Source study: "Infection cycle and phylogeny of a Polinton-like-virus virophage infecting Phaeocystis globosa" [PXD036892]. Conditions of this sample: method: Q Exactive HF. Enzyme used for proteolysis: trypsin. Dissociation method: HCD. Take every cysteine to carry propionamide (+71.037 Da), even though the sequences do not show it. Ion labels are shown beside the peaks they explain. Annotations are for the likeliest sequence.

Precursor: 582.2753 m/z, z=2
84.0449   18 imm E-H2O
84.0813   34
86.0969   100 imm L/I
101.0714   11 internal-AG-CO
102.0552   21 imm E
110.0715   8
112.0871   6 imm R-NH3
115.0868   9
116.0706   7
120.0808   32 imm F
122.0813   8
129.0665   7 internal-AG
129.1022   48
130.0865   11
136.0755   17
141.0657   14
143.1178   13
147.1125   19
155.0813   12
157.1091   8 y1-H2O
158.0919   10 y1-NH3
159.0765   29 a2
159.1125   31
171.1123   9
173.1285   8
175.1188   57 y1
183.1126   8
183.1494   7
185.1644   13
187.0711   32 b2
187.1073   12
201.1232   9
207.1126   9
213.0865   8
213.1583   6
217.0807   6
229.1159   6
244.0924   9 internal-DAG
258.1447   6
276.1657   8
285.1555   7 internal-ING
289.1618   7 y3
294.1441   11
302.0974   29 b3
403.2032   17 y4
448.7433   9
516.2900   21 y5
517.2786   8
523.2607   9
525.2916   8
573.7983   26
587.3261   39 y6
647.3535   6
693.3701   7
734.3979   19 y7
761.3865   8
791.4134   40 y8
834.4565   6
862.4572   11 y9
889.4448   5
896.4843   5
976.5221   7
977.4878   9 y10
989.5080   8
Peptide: GEDAGFAINGGR (confidence 99%)
Mods: none
Chemical formula: C48H74N16O18
Explained intensity: 54%
Bonds covered: 9 of 11
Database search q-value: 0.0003
Measured neutral mass: 1162.536 Da
Order not shown by the fragments: G1-E2